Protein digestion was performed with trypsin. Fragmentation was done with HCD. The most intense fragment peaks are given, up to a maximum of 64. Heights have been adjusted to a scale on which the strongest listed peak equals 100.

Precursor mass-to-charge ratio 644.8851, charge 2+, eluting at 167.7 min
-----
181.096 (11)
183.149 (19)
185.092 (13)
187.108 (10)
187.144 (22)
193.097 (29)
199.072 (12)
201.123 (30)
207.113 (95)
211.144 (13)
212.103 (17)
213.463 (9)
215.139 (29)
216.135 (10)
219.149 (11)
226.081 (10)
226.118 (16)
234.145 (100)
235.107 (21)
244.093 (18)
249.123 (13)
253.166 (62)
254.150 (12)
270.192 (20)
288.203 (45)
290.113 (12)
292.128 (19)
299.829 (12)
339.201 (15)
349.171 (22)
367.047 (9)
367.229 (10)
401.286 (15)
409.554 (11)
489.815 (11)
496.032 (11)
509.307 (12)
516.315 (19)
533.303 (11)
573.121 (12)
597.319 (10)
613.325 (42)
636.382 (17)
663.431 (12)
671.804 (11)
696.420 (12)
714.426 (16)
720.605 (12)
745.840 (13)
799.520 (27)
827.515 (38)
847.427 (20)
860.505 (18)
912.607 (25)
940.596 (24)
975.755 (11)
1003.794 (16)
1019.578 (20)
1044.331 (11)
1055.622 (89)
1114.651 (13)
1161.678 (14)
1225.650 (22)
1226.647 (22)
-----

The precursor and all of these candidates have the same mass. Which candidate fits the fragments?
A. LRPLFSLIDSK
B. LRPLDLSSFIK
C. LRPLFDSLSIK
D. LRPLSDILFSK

A, sequence LRPLFSLIDSK.

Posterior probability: 99%
Assigned peaks:
* 234.15 = y2
* 349.17 = y3
* 1019.58 = y9
* 270.19 = b2
* 714.43 = b6
* 827.52 = b7
* 940.60 = b8
* 1055.62 = b9
* 216.14 = y2-H2O
* 253.17 = b2-NH3
* 696.42 = b6-H2O
* 799.52 = a7
* 912.61 = a8